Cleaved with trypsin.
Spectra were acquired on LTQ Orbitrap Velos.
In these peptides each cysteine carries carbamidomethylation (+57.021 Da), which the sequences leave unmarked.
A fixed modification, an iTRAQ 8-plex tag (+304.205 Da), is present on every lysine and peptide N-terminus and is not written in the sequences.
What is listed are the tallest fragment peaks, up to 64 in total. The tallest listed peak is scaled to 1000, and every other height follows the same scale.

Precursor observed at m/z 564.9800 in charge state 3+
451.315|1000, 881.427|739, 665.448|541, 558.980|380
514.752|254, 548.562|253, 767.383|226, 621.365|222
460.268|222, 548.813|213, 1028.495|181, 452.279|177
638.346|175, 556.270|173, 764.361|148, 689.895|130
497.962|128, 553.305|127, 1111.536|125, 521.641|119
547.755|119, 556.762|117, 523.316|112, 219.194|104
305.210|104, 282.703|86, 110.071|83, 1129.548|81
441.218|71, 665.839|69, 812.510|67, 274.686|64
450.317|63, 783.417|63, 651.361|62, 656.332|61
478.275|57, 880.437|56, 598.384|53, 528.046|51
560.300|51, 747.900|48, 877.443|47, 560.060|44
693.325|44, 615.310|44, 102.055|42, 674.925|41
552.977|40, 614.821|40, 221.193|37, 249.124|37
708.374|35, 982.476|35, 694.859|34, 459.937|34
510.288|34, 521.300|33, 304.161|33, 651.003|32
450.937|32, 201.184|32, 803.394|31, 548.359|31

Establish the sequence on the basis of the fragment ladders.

Taking the precursor at m/z 564.9800 with its charge of 3+, we get a neutral mass of 1691.918 Da.

With water plus a proton (19.018) as the starting point, the y ladder from the C-terminus reads:
y1 451.315: +432.297 = K(+304.21)
y3 665.448: +214.133 = maybe L/I + T; order not shown
y4 812.510: +147.062 = F
Step from the final y ion to the whole peptide (MH+): 880.42 = unidentified residues

Start at 1.007 (a proton) and follow the b series from the N-terminus:
b1 452.279: +451.272 = F with the terminal +304.21
b2 523.316: +71.037 = A
b3 638.346: +115.030 = D
b4 767.383: +129.037 = E
b5 881.427: +114.044 = N
b6 1028.495: +147.068 = F
b7 1129.548: +101.053 = T
Mass difference, last b ion to MH+ minus H2O: 545.37 = maybe K(+304.21) + L/I; order not shown

From b 1129.548, y 451.315 and the neutral mass: 113.07 = L/I

Match: FADENFTLK, calculated mass 1691.934 Da. Caveat: nothing in these steps tells L from I.

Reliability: 90%
Fragment assignments: y1 (451.315); y2++ (282.703); y3 (665.448); y4 (812.510); b1 (452.279); b2 (523.316); b3 (638.346); b4 (767.383); b5 (881.427); b6 (1028.495); b7 (1129.548); b7-H2O (1111.536); p-H2O+++ (558.980); int(FT) (249.124); imm(E) (102.055); cleaved tag (305.210)